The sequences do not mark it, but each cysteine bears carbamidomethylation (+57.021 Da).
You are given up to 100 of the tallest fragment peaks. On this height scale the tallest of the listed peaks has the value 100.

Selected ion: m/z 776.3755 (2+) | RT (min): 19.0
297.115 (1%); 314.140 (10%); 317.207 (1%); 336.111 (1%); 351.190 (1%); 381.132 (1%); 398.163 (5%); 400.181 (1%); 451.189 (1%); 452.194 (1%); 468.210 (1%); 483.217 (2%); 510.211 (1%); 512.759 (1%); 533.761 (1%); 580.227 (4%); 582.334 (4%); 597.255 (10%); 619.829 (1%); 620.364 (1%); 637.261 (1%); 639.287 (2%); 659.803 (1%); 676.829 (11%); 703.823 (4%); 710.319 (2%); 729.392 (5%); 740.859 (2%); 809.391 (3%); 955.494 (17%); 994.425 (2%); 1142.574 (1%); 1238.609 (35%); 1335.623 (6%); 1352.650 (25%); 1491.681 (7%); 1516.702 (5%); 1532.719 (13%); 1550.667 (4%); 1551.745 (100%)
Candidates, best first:
* AQNPGEPEFHQAVK (90%)
Elemental formula: C68H102N20O22; Mass error: -7.3 ppm; Bond coverage: 5 of 13; Neutral mass: 1550.736 Da; Peptide ends: one end was not made by the enzyme
Peak assignments: 582.334 y5; 955.494 y8; 1238.609 y11; 1352.650 y12; 676.829 y12^2; 740.859 y13^2; 597.255 b6; 533.761 y9-H2O^2; 1335.623 y12-NH3; 297.115 b3-NH3; 451.189 b5-NH3; 580.227 b6-NH3; 1551.745 precursor; 398.163 int(NPGE); 639.287 int(PEFHQ); 710.319 int(PEFHQA)

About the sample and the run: Digestion: trypsin.